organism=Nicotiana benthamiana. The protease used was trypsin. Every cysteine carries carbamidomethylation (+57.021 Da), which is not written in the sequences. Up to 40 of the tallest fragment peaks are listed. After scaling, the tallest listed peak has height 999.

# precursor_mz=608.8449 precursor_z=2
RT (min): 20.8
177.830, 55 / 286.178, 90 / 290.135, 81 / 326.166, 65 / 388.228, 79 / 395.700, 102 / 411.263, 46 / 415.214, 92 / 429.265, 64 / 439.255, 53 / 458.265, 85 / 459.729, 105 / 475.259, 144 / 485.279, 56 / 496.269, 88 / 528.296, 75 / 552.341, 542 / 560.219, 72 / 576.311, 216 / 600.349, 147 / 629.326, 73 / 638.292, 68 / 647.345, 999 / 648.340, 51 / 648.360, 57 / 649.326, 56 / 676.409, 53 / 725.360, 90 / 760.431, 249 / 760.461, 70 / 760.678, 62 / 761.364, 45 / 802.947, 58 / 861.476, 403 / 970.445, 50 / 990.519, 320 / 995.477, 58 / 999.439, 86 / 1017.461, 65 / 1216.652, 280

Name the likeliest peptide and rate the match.
1) LLETIATSGGVR (99%)

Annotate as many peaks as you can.
388.228 (y4), 475.259 (y5), 576.311 (y6), 647.345 (y7), 760.431 (y8), 861.476 (y9), 990.519 (y10), 629.326 (y7-18), 439.255 (b4-18), 552.341 (b5-18), 415.214 (internal-ETIA)

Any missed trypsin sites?
Count: 0.

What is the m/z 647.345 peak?
That's y7 at m/z 647.345, in other words the last 7 residues (ATSGGVR), charge 1+.

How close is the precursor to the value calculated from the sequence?
Calculated m/z: 608.8484; error: -5.8 ppm.

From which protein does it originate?
VHS domain-containing protein At3g16270 (LOC104229663, A0A1U7X195, Nicotiana sylvestris), residues 267 to 278.